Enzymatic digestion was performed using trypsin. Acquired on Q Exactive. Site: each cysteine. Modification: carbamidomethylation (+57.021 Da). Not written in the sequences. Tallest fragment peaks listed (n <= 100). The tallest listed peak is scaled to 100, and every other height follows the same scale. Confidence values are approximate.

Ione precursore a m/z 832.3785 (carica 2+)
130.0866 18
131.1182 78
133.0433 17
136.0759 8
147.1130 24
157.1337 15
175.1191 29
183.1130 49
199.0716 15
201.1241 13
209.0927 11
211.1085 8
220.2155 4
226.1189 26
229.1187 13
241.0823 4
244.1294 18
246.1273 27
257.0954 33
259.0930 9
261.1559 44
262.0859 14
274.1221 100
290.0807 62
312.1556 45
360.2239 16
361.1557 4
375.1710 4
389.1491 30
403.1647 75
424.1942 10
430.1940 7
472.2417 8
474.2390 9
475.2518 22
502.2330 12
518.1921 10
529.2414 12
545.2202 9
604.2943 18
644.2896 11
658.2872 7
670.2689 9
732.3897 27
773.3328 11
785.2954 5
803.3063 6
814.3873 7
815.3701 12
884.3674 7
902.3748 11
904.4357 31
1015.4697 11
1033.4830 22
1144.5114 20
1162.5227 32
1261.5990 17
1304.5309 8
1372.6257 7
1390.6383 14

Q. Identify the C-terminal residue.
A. Residue: lysine (K).

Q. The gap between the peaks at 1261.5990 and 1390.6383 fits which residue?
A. Delta = 129.0393; match: glutamate (E) (residue mass 129.0426).

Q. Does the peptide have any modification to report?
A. Negative.

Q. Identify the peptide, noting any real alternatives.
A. {"LCEVEEGDKEDVNK": 0.99}

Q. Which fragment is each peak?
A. y1-17 (130.0866); imm. C(cam) (133.0433); y1 (147.1130); internal-EV-28 (201.1241); internal-EV-18 (211.1085); internal-EV (229.1187); internal-EE-18 (241.0823); y2-17 (244.1294); a2 (246.1273); internal-EE (259.0930); y2 (261.1559); internal-CE-28 (262.0859); b2 (274.1221); internal-CE (290.0807); y3 (360.2239); a3 (375.1710); internal-CEV (389.1491); b3 (403.1647); internal-EGDK (430.1940); internal-KEDV (472.2417); a4 (474.2390); y4 (475.2518); b4 (502.2330); internal-CEVE (518.1921); y5 (604.2943); y6 (732.3897); y8 (904.4357); y9-18 (1015.4697); y9 (1033.4830); y10-18 (1144.5114); y10 (1162.5227); y11 (1261.5990); b11 (1304.5309); y12-18 (1372.6257); y12 (1390.6383)

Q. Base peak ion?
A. At m/z 274.1221 the ion is b2, which denotes the first 2 residues (LC), charge 1+.

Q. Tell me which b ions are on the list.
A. b2, b3, b4 and b11.